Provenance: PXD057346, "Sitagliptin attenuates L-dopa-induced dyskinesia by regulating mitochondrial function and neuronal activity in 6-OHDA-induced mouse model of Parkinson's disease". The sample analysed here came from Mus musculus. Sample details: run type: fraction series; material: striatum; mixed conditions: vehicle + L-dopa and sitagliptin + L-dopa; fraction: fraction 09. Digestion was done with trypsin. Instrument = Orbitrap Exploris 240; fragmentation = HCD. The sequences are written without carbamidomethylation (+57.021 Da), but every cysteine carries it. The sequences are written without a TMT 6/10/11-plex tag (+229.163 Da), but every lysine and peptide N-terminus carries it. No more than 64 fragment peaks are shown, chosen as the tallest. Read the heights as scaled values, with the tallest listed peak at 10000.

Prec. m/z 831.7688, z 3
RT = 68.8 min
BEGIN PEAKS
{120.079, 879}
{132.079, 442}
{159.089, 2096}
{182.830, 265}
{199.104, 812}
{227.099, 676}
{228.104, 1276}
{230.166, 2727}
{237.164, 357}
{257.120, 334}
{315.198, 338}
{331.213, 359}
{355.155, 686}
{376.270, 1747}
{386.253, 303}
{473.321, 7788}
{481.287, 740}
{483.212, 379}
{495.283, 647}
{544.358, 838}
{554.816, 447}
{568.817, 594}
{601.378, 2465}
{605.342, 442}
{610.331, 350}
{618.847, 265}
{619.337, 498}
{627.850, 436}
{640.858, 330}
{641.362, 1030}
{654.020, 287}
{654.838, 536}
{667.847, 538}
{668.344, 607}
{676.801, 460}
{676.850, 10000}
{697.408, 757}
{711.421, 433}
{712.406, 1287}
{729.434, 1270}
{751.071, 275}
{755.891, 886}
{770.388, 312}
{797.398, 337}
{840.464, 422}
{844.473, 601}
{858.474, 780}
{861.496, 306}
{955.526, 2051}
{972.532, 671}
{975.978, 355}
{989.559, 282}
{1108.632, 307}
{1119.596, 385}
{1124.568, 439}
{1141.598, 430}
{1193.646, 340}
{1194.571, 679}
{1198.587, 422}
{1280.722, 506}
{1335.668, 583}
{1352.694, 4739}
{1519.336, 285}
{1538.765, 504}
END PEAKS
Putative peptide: TVRQFQFTDWPEQGAPK 0.99
Formula: C109[13C]8H175N27[15N]2O31 | Mass error: -14.9 ppm | Intensity explained: 80% | Species: Mus musculus | Neutral mass: 2492.285 Da | Order not fixed by the main ion series: V2-F5
Explained peaks:
  376.270 y1+ +K
  473.321 y2+ +P
  237.164 y2++
  544.358 y3+ +A
  601.378 y4+ +G
  729.434 y5+ +Q
  858.474 y6+ +E
  955.526 y7+ +P
  1141.598 y8+ +W
  331.213 b1+ +T
  861.496 b5+
  989.559 b6+ +Q
  495.283 b6++
  568.817 b7++ +F
  619.337 b8++ +T
  1352.694 b9+ +D
  676.850 b9++
  1538.765 b10+ +W
  712.406 y5-NH3+
  840.464 y6-H2O+
  1124.568 y8-NH3+
  697.408 b4-NH3+
  844.473 b5-NH3+
  972.532 b6-NH3+
  1119.596 b7-NH3+
  610.331 b8-H2O++
  1335.668 b9-NH3+
  667.847 b9-H2O++
  668.344 b9-NH3++
  199.104 int. PE-CO
  227.099 int. PE
  257.120 int. QGA
  355.155 int. PEQ
  483.212 int. PEQGA
  120.079 imm(F)
  159.089 imm(W)
  230.166 cleaved tag